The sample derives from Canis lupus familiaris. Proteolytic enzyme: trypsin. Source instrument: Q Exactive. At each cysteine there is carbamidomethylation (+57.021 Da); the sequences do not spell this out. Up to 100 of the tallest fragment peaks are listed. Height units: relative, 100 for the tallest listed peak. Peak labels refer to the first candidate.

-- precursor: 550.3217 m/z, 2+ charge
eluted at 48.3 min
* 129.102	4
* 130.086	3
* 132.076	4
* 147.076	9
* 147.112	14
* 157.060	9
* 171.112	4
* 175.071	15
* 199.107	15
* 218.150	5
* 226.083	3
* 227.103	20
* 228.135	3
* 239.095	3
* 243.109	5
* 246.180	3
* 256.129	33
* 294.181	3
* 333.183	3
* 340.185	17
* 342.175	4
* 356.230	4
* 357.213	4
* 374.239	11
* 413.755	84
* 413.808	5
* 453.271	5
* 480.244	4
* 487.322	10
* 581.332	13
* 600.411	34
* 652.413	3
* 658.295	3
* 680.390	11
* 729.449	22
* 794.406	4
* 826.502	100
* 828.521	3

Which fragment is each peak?
y1-H2O 129.102
y1-NH3 130.086
a2 147.076
y1 147.112
b2-H2O 157.060
b2 175.071
internal-PE-CO 199.107
internal-PE 227.103
internal-QV 228.135
y2 246.180
b3-H2O 256.129
internal-PEL 340.185
y3-H2O 356.230
y3-NH3 357.213
y3 374.239
y7 2+ 413.755
internal-PELI 453.271
y4 487.322
internal-PELIQ 581.332
y5 600.411
y6 729.449
y7 826.502

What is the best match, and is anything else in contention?
* SSVPELIQVK | 99%

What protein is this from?
Amino acid transporter (SLC1A5, K7ZSN9), residues 497 to 506.

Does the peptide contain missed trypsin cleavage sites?
None were missed.

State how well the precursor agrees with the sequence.
The calculated m/z comes out at 550.3215, for an error of +0.3 ppm.

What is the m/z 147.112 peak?
It is y1 at m/z 147.112: the last residue (K), charge 1+.